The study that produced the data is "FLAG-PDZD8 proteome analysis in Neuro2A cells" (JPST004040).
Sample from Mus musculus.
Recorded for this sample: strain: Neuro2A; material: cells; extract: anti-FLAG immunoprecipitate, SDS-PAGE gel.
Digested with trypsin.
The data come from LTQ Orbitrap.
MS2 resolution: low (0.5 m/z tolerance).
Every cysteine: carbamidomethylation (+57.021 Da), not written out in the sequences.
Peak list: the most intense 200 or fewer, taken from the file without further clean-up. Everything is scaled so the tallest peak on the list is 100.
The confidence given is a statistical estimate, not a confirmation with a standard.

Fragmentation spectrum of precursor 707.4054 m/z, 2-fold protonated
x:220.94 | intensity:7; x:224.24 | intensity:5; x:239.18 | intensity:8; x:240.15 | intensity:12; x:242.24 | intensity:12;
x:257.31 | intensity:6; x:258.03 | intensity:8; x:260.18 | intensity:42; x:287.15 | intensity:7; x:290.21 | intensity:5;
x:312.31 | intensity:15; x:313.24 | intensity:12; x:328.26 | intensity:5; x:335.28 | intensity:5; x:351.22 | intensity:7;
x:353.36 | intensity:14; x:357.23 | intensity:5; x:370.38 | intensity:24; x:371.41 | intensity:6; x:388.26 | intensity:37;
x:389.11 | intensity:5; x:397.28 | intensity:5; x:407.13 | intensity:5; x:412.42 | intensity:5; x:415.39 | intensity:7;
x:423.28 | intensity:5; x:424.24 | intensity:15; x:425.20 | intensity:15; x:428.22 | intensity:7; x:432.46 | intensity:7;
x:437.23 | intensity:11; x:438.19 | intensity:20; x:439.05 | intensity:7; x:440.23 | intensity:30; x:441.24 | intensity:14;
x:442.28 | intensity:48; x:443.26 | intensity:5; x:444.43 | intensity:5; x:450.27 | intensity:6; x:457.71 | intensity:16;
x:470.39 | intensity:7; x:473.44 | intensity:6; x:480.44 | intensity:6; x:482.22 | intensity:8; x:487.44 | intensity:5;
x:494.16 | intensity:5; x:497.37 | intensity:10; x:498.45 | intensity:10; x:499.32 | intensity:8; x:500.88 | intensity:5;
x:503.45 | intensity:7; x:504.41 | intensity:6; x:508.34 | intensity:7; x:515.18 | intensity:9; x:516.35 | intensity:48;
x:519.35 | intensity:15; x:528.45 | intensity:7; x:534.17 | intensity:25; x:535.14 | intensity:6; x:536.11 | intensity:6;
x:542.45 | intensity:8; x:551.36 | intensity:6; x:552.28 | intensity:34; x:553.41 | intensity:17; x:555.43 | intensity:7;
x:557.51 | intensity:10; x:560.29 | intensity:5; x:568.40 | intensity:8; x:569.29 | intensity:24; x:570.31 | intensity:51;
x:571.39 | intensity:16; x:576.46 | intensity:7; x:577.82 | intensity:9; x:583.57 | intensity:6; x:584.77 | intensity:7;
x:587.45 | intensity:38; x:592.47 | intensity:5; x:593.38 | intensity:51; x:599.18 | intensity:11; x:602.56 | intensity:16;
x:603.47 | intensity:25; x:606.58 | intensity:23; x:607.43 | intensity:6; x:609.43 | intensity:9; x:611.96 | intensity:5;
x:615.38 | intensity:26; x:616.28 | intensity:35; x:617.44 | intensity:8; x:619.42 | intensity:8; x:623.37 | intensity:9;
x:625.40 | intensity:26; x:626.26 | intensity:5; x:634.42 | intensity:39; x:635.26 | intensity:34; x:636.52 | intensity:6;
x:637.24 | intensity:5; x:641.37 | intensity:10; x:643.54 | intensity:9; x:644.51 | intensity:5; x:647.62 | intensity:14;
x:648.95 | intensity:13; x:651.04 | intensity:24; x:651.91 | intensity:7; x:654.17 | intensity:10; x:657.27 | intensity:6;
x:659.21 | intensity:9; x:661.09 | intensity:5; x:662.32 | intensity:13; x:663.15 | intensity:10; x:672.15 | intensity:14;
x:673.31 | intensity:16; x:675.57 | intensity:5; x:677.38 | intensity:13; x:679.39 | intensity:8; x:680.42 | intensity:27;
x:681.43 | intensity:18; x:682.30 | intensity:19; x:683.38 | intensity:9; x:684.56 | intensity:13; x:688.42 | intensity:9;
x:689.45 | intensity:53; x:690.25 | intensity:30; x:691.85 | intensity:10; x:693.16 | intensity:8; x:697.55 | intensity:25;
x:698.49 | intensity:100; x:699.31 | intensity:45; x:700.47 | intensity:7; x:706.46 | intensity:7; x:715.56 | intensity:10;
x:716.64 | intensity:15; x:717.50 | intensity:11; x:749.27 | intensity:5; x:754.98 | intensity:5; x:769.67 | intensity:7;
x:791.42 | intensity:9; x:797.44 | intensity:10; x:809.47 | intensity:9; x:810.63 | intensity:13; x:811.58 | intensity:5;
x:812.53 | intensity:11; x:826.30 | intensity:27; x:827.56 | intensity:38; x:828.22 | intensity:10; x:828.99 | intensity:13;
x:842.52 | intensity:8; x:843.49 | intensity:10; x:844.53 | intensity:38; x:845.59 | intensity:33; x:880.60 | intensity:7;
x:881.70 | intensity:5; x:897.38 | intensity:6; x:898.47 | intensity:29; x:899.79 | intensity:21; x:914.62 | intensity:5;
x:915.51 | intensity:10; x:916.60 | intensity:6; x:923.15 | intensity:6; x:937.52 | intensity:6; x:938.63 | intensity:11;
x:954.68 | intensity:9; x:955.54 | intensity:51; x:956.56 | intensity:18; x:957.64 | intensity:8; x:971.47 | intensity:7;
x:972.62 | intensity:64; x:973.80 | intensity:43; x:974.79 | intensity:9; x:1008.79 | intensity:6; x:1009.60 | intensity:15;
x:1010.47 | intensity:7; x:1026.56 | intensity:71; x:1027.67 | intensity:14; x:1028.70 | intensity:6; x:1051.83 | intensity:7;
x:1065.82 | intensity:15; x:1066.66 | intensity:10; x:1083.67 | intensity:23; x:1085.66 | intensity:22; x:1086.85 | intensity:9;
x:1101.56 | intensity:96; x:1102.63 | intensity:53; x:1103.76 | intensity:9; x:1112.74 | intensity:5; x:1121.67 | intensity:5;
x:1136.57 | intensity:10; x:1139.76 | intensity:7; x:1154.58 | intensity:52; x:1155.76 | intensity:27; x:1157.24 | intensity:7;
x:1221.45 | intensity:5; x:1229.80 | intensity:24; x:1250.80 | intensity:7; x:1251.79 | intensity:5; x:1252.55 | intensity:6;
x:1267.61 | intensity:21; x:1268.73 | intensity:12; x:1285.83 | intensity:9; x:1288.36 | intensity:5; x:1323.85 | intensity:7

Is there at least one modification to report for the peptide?
Modifications to report: none.

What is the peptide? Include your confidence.
LAKEQEQAQKLK
Match probability: 0.99

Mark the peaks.
698.49 (precursor-H2O^2) | 1101.56 (y9) | 1026.56 (b9) | 972.62 (y8) | 1102.63 (y9 isotope) | 1154.58 (b10) | 570.31 (b5) | 442.28 (b4) | 516.35 (y4) | 973.80 (y8 isotope) | 260.18 (y2) | 634.42 (b11^2) | 587.45 (y5) | 844.53 (y7) | 827.56 (b7) | 388.26 (y3) | 552.28 (b5-H2O) | 898.47 (b8) | 1155.76 (b10 isotope) | 615.38 (y10^2) | 1229.80 (y10) | 651.04 (y11^2) | 1267.61 (b11) | 682.30 (b6-NH3) | 571.39 (b5 isotope) | 424.24 (b4-H2O) | 1027.67 (b9 isotope) | 313.24 (b3) | 1268.73 (b11 isotope) | 1136.57 (b10-H2O) | 715.56 (y6) | 683.38 (b6-NH3 isotope) | 809.47 (b7-H2O) | 443.26 (b4 isotope) | 389.11 (y3 isotope)